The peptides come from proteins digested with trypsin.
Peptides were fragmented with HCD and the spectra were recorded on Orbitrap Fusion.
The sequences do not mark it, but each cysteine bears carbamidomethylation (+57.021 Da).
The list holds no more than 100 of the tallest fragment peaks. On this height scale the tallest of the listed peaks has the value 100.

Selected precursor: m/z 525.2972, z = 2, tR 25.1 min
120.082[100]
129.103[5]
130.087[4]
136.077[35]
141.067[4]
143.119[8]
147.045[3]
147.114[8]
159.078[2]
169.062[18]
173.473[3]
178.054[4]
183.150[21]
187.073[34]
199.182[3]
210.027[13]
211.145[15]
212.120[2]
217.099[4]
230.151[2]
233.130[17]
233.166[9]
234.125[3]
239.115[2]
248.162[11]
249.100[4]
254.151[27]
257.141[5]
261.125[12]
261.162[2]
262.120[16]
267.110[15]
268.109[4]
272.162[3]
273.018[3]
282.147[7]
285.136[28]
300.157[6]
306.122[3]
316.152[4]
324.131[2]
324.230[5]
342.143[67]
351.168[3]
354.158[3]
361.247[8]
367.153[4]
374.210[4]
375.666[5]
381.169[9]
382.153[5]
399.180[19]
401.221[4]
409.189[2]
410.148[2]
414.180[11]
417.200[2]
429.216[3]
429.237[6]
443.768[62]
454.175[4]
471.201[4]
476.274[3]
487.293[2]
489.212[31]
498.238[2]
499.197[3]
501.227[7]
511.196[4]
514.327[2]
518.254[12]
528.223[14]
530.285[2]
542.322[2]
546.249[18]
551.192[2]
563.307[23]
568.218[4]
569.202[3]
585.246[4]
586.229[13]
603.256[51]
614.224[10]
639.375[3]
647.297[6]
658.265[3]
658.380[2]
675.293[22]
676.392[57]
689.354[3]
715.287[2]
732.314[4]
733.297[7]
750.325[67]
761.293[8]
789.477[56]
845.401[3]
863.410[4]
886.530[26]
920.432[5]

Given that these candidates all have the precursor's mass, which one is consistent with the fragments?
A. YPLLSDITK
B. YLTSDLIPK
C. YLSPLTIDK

Answer: A
Matches among the b and y ions: 13 for A, 3 for B and 4 for C.

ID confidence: confident
Peak labels: y1-H2O (129.103), y1-NH3 (130.087), imm(Y) (136.077), y1 (147.114), y2-H2O (230.151), a2 (233.130), y2 (248.162), b2 (261.125), internal LSD (316.152), internal PLL (324.230), y3 (361.247), b3 (374.210), internal SDIT (417.200), internal LLSD (429.237), y8^2+ (443.768), y4 (476.274), b4 (487.293), y5 (563.307), internal PLLSDI (639.375), y6-H2O (658.380), y6 (676.392), b6 (689.354), y7 (789.477), y8 (886.530)